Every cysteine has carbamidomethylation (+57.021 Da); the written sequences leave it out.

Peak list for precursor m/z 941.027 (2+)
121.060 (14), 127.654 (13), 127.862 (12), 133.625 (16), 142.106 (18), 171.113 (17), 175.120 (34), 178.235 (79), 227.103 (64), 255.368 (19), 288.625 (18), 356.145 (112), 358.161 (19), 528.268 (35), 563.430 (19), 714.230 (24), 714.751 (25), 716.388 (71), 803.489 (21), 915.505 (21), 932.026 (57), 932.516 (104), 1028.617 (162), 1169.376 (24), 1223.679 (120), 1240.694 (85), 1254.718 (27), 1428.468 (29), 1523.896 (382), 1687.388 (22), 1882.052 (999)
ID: EIDIGIPDATGRLEILR [90%]
Chemical formula: C82H141N23O27
Calculated monoisotopic mass: 1880.0367 Da
Explained intensity: 38%
Cleavages seen: 5 of 16
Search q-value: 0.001
Interpreted peaks: y1 (175.120) | b3 (358.161) | b5 (528.268) | precursor-H2O^2 (932.026) | precursor-NH3^2 (932.516) | y9 (1028.617) | y11-NH3 (1223.679) | y11 (1240.694) | y14 (1523.896)

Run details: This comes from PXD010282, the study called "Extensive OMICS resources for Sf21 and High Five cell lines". The study's record names Spodoptera frugiperda and Trichoplusia ni. Sample conditions: strain: High Five; material: cells; extract: tryptic peptides, high pH reversed-phase prefractionated; method: MaxQuant Andromeda peak list, HCD FTMS. The peptides result from digestion with trypsin. The software merged each recognised isotope cluster into one peak at charge 1.